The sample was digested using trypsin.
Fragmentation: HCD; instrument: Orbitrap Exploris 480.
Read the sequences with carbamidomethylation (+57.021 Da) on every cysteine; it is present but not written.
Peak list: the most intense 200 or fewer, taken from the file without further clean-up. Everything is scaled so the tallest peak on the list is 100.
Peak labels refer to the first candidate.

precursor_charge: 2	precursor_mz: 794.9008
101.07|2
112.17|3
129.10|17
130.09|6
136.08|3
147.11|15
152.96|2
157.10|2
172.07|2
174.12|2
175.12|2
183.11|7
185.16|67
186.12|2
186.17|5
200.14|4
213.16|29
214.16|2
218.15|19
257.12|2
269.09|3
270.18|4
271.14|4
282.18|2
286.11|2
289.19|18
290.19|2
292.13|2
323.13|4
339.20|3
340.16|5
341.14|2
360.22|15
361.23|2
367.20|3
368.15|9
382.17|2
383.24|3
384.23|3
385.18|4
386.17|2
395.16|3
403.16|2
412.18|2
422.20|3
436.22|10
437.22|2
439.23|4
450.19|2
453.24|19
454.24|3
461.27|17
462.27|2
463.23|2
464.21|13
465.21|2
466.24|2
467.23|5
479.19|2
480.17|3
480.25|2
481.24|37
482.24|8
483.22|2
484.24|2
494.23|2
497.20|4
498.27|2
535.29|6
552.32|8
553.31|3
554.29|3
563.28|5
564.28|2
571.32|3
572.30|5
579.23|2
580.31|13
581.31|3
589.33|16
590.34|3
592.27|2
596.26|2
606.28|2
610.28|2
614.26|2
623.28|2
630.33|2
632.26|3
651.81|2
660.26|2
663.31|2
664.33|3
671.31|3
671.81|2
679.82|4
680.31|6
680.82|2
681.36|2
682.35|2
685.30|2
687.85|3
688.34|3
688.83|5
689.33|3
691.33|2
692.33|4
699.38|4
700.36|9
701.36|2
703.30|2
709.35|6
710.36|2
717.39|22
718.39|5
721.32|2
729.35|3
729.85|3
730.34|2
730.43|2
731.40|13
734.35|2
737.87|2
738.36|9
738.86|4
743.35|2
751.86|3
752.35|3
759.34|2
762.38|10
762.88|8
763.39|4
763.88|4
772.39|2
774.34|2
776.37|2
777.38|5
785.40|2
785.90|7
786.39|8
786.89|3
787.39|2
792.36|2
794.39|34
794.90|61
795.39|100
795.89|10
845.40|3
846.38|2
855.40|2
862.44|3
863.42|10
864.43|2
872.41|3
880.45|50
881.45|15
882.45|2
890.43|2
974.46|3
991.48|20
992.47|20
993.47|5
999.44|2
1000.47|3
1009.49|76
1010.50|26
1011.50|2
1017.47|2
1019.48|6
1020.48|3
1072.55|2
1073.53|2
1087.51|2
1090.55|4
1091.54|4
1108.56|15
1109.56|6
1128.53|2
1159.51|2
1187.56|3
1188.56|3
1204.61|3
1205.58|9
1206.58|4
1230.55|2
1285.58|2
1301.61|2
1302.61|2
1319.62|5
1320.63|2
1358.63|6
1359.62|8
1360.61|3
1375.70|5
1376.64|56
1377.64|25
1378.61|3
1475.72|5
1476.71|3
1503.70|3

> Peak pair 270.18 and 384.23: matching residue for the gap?
The two peaks differ by 114.05; this matches asparagine (N), residue mass 114.04.

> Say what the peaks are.
147.11 -> y1 +K; 218.15 -> y2 +A; 289.19 -> y3 +A; 360.22 -> y4 +A; 461.27 -> y5 +T; 589.33 -> y6 +Q; 717.39 -> y7 +Q; 880.45 -> y8 +Y; 1009.49 -> y9 +E; 1108.56 -> y10 +V; 1205.58 -> y11 +N(-nh3); 1319.62 -> y12 +N; 1376.64 -> y13 +G; 688.83 -> y13 2+; 1475.72 -> y14 +V; 738.36 -> y14 2+; 213.16 -> b2 +IV; 270.18 -> b3 +G; 384.23 -> b4 +N; 481.24 -> b5 +N(-nh3); 580.31 -> b6 +V; 709.35 -> b7 +E; 872.41 -> b8 +Y; 1000.47 -> b9 +Q; 1128.53 -> b10 +Q; 129.10 -> y1-H2O; 130.09 -> y1-NH3; 200.14 -> y2-H2O; 571.32 -> y6-H2O; 572.30 -> y6-NH3; 699.38 -> y7-H2O; 700.36 -> y7-NH3; 862.44 -> y8-H2O; 863.42 -> y8-NH3; 991.48 -> y9-H2O; 992.47 -> y9-NH3; 1090.55 -> y10-H2O; 1091.54 -> y10-NH3; 1188.56 -> y11-NH3; 1301.61 -> y12-H2O; 1358.63 -> y13-H2O; 1359.62 -> y13-NH3; 679.82 -> y13-H2O 2+; 680.31 -> y13-NH3 2+; 729.85 -> y14-NH3 2+; 367.20 -> b4-NH3; 463.23 -> b5-H2O; 464.21 -> b5-NH3; 563.28 -> b6-NH3; 691.33 -> b7-H2O; 692.33 -> b7-NH3; 185.16 -> a2; 453.24 -> a5; 552.32 -> a6; 681.36 -> a7; 785.90 -> precursor-H2O 2+; 786.39 -> precursor-NH3 2+; 794.90 -> precursor 2+; 157.10 -> int VG; 172.07 -> int GN; 257.12 -> int QQ; 269.09 -> int GNN(-nh3); 271.14 -> int VGN; 292.13 -> int YQ; 368.15 -> int VGNN(-nh3); 101.07 -> imm Q; 136.08 -> imm Y; 186.17 -> a2 isotope; 214.16 -> b2 isotope; 290.19 -> y3 isotope; 361.23 -> y4 isotope; 462.27 -> y5 isotope; 465.21 -> b5-NH3 isotope; 482.24 -> b5 isotope; 564.28 -> b6-NH3 isotope; 581.31 -> b6 isotope; 590.34 -> y6 isotope; 680.82 -> y13-NH3 2+ isotope; 689.33 -> y13 2+ isotope; 710.36 -> b7 isotope; 718.39 -> y7 isotope; 730.34 -> y14-NH3 2+ isotope; 738.86 -> y14 2+ isotope; 786.89 -> precursor-NH3 2+ isotope; 864.43 -> y8-NH3 isotope; 881.45 -> y8 isotope; 1010.50 -> y9 isotope; 1011.50 -> y9 2nd isotope; 1109.56 -> y10 isotope; 1206.58 -> y11 isotope; 1302.61 -> y12-H2O isotope; 1320.63 -> y12 isotope; 1360.61 -> y13-NH3 isotope; 1377.64 -> y13 isotope; 1476.71 -> y14 isotope

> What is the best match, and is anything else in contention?
IVGNN(-nh3)VEYQQTAAAK
Assignment confidence: 0.90

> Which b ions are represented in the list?
b2, b3, b4, b5, b6, b7, b8, b9 and b10.

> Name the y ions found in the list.
y1, y2, y3, y4, y5, y6, y7, y8, y9, y10, y11, y12, y13 and y14.

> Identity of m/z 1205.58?
m/z 1205.58 corresponds to y11, i.e. the last 11 residues (NVEYQQTAAAK), charge 1+.